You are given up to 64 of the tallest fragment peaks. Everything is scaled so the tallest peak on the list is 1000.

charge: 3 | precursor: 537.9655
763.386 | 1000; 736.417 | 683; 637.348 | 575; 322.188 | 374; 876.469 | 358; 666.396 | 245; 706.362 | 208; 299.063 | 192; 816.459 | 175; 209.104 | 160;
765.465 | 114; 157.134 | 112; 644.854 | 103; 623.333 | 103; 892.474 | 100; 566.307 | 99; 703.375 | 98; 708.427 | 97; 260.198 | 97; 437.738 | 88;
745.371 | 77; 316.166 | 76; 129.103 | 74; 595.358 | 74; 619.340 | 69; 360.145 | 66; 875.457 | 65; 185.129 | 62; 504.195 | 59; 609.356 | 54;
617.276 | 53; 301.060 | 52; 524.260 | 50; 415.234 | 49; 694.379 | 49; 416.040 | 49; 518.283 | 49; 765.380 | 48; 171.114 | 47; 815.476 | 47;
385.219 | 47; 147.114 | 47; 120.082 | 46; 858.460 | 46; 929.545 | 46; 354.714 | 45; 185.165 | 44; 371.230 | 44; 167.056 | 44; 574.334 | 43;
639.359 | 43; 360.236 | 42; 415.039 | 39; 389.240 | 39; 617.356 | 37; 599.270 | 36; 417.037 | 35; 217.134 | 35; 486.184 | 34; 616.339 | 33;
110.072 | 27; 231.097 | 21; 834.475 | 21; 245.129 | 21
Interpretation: AHLPFAVIGSTEELK 0.99
PTMs: none | Molecular formula: C74H118N18O22 | Monoisotopic mass: 1610.8668 Da | Precursor error: +4.9 ppm | Intensity explained: 61% | Protein match: Septin-6 (SEPTIN6, Q14141) | Protein positions: 231-245 | Protein's organism: Homo sapiens | Order not shown by the fragments: A1-H2, P4-F5, S10-T11
Peak identities:
763.386 | 1000 = y7; 736.417 | 683 = b7; 637.348 | 575 = b6; 322.188 | 374 = b3; 876.469 | 358 = y8; 666.396 | 245 = ?; 706.362 | 208 = y6; 299.063 | 192 = ?; 816.459 | 175 = ?; 209.104 | 160 = b2;
765.465 | 114 = ?; 157.134 | 112 = ?; 644.854 | 103 = ?; 623.333 | 103 = ?; 892.474 | 100 = ?; 566.307 | 99 = b5; 703.375 | 98 = ?; 708.427 | 97 = ?; 260.198 | 97 = y2; 437.738 | 88 = ?;
745.371 | 77 = y7-18; 316.166 | 76 = PFA internal; 129.103 | 74 = y1-18; 595.358 | 74 = ?; 619.340 | 69 = ?; 360.145 | 66 = ?; 875.457 | 65 = ?; 185.129 | 62 = ?; 504.195 | 59 = ?; 609.356 | 54 = a6;
617.276 | 53 = ?; 301.060 | 52 = ?; 524.260 | 50 = ?; 415.234 | 49 = PFAV internal; 694.379 | 49 = ?; 416.040 | 49 = ?; 518.283 | 49 = y4; 765.380 | 48 = ?; 171.114 | 47 = AV internal; 815.476 | 47 = ?;
385.219 | 47 = ?; 147.114 | 47 = y1; 120.082 | 46 = immonium F; 858.460 | 46 = y8-18; 929.545 | 46 = ?; 354.714 | 45 = ?; 185.165 | 44 = ?; 371.230 | 44 = y3-18; 167.056 | 44 = ?; 574.334 | 43 = ?;
639.359 | 43 = ?; 360.236 | 42 = ?; 415.039 | 39 = ?; 389.240 | 39 = y3; 617.356 | 37 = ?; 599.270 | 36 = ?; 417.037 | 35 = ?; 217.134 | 35 = PF-28 internal; 486.184 | 34 = ?; 616.339 | 33 = ?;
110.072 | 27 = immonium H; 231.097 | 21 = TE internal; 834.475 | 21 = ?; 245.129 | 21 = PF internal

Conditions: The sample derives from Homo sapiens. Fragment ions were generated by HCD.